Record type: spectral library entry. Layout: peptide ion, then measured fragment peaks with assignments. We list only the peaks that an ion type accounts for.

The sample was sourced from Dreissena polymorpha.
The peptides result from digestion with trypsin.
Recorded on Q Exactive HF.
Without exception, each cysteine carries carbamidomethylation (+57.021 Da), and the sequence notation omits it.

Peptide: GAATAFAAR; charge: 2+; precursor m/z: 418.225
101.071 (712) a2
120.081 (110) F immonium
129.066 (999) b2
145.097 (405) internal-AT-CO
155.081 (527) internal-AT-H2O
173.092 (300) internal-AT
175.119 (417) y1
200.103 (132) b3
229.129 (87) y2-NH3
246.155 (142) y2
317.195 (254) y3
345.194 (109) y7-H2O²⁺
464.260 (940) y4
535.300 (787) y5
636.341 (416) y6
707.382 (318) y7
Posterior probability: 0.99

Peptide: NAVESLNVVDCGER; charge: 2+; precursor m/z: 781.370
133.042 (218) C(cam) immonium
158.092 (632) a2
175.119 (730) y1
186.089 (999) b2
201.122 (303) internal-SL
285.154 (779) b3
521.211 (727) y4
636.244 (202) y5
735.304 (694) y6
834.379 (232) y7
948.418 (810) y8
1061.501 (224) y9
1148.526 (609) y10
1277.567 (824) y11
Posterior probability: 0.99

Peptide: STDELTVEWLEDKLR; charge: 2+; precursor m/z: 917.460
159.092 (179) W immonium
171.077 (186) b2-H2O
173.130 (71) internal-TV-CO
175.119 (363) y1
189.087 (167) b2
201.124 (263) internal-TV
217.082 (288) internal-TD
229.119 (111) internal-VE
245.076 (235) internal-DE
286.103 (187) b3-H2O
288.202 (124) y2
304.113 (210) b3
346.124 (72) internal-TDE
358.161 (171) internal-DEL
415.145 (160) b4-H2O
416.298 (372) y3
433.156 (368) b4
531.327 (72) y4
629.279 (70) b6-H2O
647.291 (69) b6
660.368 (251) y5
773.458 (279) y6
959.530 (672) y7
1070.557 (130) y8-H2O
1088.573 (997) y8
1187.648 (648) y9
1271.666 (130) y10-NH3
1288.692 (999) y10
1401.766 (300) y11
Posterior probability: 0.90

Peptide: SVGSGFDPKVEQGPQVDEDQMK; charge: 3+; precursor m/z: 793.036
186.087 (62) internal-QG
187.107 (715) b2
226.119 (347) b3-H2O
226.154 (775) internal-PK
244.127 (329) b3
245.074 (63) internal-DE
278.152 (359) y2
283.137 (158) internal-QGP
320.123 (74) internal-GFD
325.222 (263) internal-PKV
341.180 (62) internal-DPK
388.197 (75) y3-H2O
389.185 (256) y3-NH3
406.208 (211) y3
454.262 (203) internal-PKVE
488.163 (77) internal-DEDQ
521.237 (248) y4
545.247 (116) y9²⁺
582.322 (229) internal-PKVEQ
632.259 (69) b7-H2O
639.345 (259) internal-PKVEQG
650.281 (465) b7
765.306 (654) y6
855.404 (61) b17-H2O²⁺
855.900 (148) b17-NH3²⁺
864.404 (999) b17²⁺
975.414 (180) y8-NH3
992.419 (65) y8
1089.480 (411) y9
1095.996 (137) y20²⁺
1128.483 (65) y10-H2O
1146.504 (646) y10
1257.527 (291) y11-NH3
1385.583 (128) y12-H2O
1403.608 (278) y12
1502.671 (283) y13
1727.813 (113) b17
Posterior probability: 0.99

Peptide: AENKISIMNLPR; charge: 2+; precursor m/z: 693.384
102.055 (30) E immonium
173.092 (100) a2
173.128 (90) internal-IS-CO
175.118 (117) y1
201.087 (163) b2
201.122 (35) internal-IS
228.133 (24) internal-NL
243.145 (222) internal-NK
255.144 (81) y2-NH3
272.170 (103) y2
315.128 (89) b3
385.253 (21) y3
426.199 (59) b4-NH3
443.222 (71) b4
499.298 (35) y4
536.318 (29) y9²⁺
538.298 (66) b5-H2O
539.282 (69) b5-NH3
556.311 (169) b5
630.337 (144) y5
684.872 (29) precursor-NH3²⁺
743.419 (113) y6
830.454 (999) y7
926.521 (23) y8-NH3
943.540 (638) y8
1071.615 (30) y9
Posterior probability: 0.99